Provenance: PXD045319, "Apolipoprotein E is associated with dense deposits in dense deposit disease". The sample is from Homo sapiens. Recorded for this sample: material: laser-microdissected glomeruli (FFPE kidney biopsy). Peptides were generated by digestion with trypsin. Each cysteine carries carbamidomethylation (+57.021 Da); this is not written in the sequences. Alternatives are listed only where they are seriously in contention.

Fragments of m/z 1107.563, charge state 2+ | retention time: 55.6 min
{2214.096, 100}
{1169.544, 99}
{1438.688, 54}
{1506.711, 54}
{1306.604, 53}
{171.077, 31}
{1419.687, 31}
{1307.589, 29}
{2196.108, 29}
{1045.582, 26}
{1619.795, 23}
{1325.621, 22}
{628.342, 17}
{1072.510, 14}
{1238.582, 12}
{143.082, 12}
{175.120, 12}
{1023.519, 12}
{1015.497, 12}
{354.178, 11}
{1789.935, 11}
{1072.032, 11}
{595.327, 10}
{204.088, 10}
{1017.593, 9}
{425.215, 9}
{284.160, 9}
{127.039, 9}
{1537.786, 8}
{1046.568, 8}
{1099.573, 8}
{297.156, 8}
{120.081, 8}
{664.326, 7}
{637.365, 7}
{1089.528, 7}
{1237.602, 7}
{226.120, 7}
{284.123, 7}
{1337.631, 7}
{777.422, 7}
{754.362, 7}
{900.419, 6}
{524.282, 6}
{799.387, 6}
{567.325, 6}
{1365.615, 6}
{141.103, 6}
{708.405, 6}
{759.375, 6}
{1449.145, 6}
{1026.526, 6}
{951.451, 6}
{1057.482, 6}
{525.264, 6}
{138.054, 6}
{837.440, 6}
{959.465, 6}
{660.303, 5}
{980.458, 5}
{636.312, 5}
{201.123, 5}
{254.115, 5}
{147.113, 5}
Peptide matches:
- APQQGLLSLHPCLYSTLCR, confident
Modified residues: only the fixed ones | Elemental formula: C96H156N28O28S2 | Calculated monoisotopic mass: 2213.1085 Da | Bond coverage: 13 of 18 | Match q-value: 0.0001 | Protein match: Laminin subunit alpha-5 (LAMA5, O15230) | Protein positions: 1134-1152 | Species: Homo sapiens | Observed mass: 2213.111 Da | Order not fixed by the main ion series: G5-L6, C12-L13, S15-C18
Fragment ions: {"y1": 175.120, "y5": 636.312, "y6": 799.387, "y8": 1072.510, "y9": 1169.544, "y10": 1306.604, "y11": 1419.687, "y12": 1506.711, "y13": 1619.795, "y15": 1789.935, "y17^2+": 1023.519, "y18^2+": 1072.032, "b3": 297.156, "b4": 425.215, "b6": 595.327, "b7": 708.405, "b10": 1045.582, "b8-H2O": 777.422, "a2": 141.103, "a6": 567.325, "a10": 1017.593, "internal LS": 201.123, "internal PQ": 226.120, "internal PQQ": 354.178, "internal PQQGL": 524.282, "internal PQQGLL": 637.365}